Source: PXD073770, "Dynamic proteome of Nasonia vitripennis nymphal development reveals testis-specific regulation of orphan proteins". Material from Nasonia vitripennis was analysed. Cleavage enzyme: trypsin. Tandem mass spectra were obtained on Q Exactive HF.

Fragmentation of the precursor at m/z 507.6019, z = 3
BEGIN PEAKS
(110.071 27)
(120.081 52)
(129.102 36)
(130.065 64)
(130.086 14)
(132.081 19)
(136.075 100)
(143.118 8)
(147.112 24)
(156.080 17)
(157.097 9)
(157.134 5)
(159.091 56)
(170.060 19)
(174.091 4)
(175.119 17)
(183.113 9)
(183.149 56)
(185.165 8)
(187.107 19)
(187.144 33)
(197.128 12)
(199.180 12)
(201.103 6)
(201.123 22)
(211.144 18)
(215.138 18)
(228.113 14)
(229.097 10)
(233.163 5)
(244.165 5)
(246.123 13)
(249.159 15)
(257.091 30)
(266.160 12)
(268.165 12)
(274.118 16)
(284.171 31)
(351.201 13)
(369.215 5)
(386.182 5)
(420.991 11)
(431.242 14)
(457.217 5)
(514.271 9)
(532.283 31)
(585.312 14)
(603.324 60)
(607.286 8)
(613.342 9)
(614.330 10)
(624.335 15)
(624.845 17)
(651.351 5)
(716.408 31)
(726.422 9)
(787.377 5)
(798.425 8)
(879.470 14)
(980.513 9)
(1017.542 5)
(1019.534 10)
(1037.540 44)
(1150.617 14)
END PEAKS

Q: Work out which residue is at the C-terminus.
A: Lysine, written K.

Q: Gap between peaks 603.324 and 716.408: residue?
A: Peak-to-peak difference 113.084; matches leucine or isoleucine (L/I), residue mass 113.084.

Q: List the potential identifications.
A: WSPLGTYLATFHK (near certain, 99%)

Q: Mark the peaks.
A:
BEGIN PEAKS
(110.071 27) [imm. H]
(120.081 52) [imm. F]
(129.102 36) [y1-H2O+]
(130.065 64) [?]
(130.086 14) [y1-NH3+]
(132.081 19) [?]
(136.075 100) [imm. Y]
(143.118 8) [?]
(147.112 24) [y1+]
(156.080 17) [?]
(157.097 9) [?]
(157.134 5) [?]
(159.091 56) [imm. W]
(170.060 19) [?]
(174.091 4) [?]
(175.119 17) [?]
(183.113 9) [?]
(183.149 56) [int(PL-CO)]
(185.165 8) [?]
(187.107 19) [?]
(187.144 33) [?]
(197.128 12) [?]
(199.180 12) [?]
(201.103 6) [?]
(201.123 22) [?]
(211.144 18) [int(PL)]
(215.138 18) [?]
(228.113 14) [?]
(229.097 10) [?]
(233.163 5) [?]
(244.165 5) [?]
(246.123 13) [a2+]
(249.159 15) [?]
(257.091 30) [?]
(266.160 12) [y2-H2O+]
(268.165 12) [int(PLG)]
(274.118 16) [b2+]
(284.171 31) [y2+]
(351.201 13) [?]
(369.215 5) [int(PLGT)]
(386.182 5) [int(TFH)]
(420.991 11) [?]
(431.242 14) [y3+]
(457.217 5) [int(ATFH)]
(514.271 9) [y4-H2O+]
(532.283 31) [y4+]
(585.312 14) [y5-H2O+]
(603.324 60) [y5+]
(607.286 8) [?]
(613.342 9) [?]
(614.330 10) [?]
(624.335 15) [?]
(624.845 17) [?]
(651.351 5) [?]
(716.408 31) [y6+]
(726.422 9) [?]
(787.377 5) [b7-H2O+]
(798.425 8) [?]
(879.470 14) [y7+]
(980.513 9) [y8+]
(1017.542 5) [?]
(1019.534 10) [y9-H2O+]
(1037.540 44) [y9+]
(1150.617 14) [y10+]
END PEAKS